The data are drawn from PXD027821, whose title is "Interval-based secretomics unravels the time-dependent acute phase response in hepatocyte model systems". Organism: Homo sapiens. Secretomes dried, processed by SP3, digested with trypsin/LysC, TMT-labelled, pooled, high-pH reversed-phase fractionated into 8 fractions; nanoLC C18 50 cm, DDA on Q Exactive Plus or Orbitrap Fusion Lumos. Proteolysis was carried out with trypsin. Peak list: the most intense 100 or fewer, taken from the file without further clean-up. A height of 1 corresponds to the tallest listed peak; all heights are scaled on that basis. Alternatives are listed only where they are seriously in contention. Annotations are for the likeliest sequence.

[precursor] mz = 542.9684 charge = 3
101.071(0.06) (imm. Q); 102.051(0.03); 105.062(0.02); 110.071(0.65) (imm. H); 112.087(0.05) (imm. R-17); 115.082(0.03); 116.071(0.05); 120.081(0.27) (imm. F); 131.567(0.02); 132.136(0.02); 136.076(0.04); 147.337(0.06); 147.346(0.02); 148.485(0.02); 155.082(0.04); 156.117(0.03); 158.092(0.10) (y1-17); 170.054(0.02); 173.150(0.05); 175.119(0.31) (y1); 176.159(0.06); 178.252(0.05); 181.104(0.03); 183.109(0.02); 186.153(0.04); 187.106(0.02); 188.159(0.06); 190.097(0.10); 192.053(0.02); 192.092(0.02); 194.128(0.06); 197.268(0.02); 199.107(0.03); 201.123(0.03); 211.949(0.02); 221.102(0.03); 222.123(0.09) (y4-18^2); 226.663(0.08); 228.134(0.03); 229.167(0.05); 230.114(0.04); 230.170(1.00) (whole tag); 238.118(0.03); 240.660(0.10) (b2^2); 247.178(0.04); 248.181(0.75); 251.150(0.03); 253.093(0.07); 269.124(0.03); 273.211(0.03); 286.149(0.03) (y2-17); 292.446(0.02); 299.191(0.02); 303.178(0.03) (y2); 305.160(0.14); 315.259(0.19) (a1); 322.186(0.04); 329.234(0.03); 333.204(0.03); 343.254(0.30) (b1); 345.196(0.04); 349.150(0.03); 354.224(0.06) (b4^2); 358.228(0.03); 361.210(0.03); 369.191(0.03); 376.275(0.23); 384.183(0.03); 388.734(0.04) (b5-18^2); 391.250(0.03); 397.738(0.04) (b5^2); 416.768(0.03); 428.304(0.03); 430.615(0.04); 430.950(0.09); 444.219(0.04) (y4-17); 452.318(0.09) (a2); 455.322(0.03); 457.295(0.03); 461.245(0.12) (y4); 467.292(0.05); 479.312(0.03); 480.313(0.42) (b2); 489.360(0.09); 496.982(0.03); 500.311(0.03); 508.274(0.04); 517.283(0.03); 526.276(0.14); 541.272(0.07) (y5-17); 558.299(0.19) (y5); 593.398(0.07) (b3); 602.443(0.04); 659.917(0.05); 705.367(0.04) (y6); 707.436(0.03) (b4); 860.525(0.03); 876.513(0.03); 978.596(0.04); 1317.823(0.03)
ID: [TMT6plex]-IHLNSQFPGTQR
Chance of being right: 99%
Next best: none
Mods: a TMT 6/10/11-plex tag on the N-terminus
Elemental formula: C69[13C]4H116N21[15N]O20
Theoretical neutral mass: 1625.8841 Da
Explained intensity: 53%
Bonds covered: 10 of 11
Protein: Selenocysteine lyase (SCLY, Q96I15)
Organism: Homo sapiens
Stretches of unproven order: G9-T10